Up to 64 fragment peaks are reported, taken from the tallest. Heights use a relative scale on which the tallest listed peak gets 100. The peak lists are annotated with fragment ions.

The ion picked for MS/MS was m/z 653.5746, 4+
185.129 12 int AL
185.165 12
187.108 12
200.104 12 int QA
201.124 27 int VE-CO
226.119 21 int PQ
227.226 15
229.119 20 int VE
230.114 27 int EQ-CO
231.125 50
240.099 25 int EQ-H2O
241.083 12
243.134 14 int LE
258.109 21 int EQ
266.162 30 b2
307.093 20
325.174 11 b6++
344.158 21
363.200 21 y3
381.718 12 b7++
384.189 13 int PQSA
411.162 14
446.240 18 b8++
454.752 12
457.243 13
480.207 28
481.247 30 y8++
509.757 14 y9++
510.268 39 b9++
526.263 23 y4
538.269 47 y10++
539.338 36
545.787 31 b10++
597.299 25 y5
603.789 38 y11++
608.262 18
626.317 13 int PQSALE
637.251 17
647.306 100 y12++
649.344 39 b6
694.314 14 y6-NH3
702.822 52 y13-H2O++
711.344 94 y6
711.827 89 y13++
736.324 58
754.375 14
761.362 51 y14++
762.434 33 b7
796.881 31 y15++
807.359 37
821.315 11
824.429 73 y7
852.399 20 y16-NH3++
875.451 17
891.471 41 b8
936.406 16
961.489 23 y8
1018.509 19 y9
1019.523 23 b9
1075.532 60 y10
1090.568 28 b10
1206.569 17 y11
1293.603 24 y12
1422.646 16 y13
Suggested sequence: KHPQSALEQAVESMGGHLNAYTSR [99%]
Elemental formula: C110H175N35O37S
Precursor error: +3.2 ppm
Share of listed intensity explained: 76%
Source protein: Mitochondrial-processing peptidase subunit beta (uqcrc1, Q6PBH6)
Protein positions: 97-120
Species: Danio rerio
Residues the ladder does not order: K1-H2, P3-A6, T22-R24

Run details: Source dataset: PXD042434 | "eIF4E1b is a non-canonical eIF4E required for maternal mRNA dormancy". This one is from Danio rerio. Protein digestion was performed with trypsin. These are HCD spectra.